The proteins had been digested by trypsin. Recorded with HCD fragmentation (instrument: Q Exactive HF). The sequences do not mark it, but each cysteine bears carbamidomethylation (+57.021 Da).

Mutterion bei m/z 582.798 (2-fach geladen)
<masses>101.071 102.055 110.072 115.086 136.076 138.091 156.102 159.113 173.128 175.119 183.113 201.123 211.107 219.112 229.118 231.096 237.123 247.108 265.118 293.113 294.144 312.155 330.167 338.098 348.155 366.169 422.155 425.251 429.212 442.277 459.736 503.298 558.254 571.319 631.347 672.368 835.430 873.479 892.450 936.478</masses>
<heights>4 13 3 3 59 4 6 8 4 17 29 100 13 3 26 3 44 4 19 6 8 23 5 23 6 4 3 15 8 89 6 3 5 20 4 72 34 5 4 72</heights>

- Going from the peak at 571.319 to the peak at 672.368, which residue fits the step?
  The spacing of 101.049 matches threonine (T), whose residue mass is 101.048.

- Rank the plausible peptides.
  EVTYTEPGLR
Confidence in the match: high

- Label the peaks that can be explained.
  201.123 [a2], 442.277 [y4], 936.478 [y8], 672.368 [y6], 136.076 [imm. Y], 237.123 [TY-28 internal], 835.430 [y7], 229.118 [b2], 312.155 [b3-18], 571.319 [y5], 265.118 [TY internal], 175.119 [y1], 425.251 [y4-17], 102.055 [a1], 211.107 [b2-18], 459.736 [y8-18^2], 348.155 [TYT-18 internal], 330.167 [b3], 247.108 [TY-18 internal], 366.169 [TYT internal], 231.096 [TE internal]

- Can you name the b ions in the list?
  b2 and b3.

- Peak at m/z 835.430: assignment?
  The signal at m/z 835.430 is annotated y7: the last 7 residues (YTEPGLR), charge 1+.

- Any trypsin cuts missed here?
  Missed sites: 0.

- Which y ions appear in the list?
  y1, y4, y5, y6, y7 and y8.